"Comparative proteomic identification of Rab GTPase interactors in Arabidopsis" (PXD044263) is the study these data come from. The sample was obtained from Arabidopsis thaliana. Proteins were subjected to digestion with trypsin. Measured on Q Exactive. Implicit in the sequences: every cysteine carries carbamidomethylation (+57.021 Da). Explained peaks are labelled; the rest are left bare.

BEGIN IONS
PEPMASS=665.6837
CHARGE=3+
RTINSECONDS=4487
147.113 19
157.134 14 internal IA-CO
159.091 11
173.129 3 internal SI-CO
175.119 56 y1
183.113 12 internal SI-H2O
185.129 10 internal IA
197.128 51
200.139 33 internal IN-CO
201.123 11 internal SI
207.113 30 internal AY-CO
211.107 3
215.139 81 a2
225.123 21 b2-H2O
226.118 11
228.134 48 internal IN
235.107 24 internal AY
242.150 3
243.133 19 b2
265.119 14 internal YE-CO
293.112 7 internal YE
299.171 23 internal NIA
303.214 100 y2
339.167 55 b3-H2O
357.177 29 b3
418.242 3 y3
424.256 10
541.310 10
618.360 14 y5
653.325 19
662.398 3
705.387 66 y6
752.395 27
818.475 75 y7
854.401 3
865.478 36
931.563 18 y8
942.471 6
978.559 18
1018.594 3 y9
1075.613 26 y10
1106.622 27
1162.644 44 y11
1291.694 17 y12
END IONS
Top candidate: EINIAYESGSILSTVDKR (0.99)
Chemical formula: C86H143N23O31
Precursor error: -1.4 ppm
Intensity explained: 77%
Backbone bonds with an ion: 13 of 17
Observed mass: 1994.029 Da